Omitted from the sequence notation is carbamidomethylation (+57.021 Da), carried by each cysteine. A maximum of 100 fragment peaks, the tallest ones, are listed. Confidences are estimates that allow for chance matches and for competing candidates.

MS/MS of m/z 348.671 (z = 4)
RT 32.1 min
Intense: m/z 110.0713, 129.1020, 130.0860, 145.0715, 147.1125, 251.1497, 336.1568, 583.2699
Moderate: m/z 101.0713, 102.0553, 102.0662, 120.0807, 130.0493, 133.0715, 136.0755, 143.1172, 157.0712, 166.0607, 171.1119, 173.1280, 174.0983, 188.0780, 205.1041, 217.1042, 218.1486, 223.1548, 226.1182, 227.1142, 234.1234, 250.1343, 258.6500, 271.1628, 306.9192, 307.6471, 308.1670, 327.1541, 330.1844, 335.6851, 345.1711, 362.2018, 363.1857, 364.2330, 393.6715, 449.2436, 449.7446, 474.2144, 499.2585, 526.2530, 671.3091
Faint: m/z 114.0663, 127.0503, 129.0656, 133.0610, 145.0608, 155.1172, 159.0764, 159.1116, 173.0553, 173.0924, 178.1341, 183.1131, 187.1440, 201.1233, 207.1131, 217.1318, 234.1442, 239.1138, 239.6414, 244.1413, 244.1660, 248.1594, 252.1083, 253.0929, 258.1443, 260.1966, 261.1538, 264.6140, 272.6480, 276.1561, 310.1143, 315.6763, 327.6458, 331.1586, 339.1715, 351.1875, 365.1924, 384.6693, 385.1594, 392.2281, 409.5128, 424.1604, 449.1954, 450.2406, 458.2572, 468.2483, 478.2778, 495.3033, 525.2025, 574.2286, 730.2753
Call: LHLNQN[+0.9840]GDHNTK 99%
Modified residues: deamidation on N6; Explained intensity: 43%; Neutral mass: 1390.655 Da; Order taken from the database: L1-H2
Explained peaks: imm Q (101.0713) | imm H (110.0713) | y1-H2O (129.1020) | y1-NH3 (130.0860) | y1 (147.1125) | y3-NH3(2+) (173.0924) | a2 (223.1548) | b4(2+) (239.6414) | y2 (248.1594) | y4(2+) (250.1343) | b2 (251.1497) | y5(2+) (307.6471) | int GDH (310.1143) | y6-H2O(2+) (327.1541) | y6-NH3(2+) (327.6458) | y6(2+) (336.1568) | y3 (362.2018) | b3 (364.2330) | int HLN (365.1924) | y7-H2O(2+) (384.6693) | y7-NH3(2+) (385.1594) | y7(2+) (393.6715) | b4 (478.2778) | y4 (499.2585) | y6 (671.3091)

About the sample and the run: The biological source of the sample is Homo sapiens. Experimental condition: material: colorectal tissue, microdissected cells (FFPE); clinical group: normal mucosa. Proteolysis was carried out with trypsin. Fragmentation was done with HCD.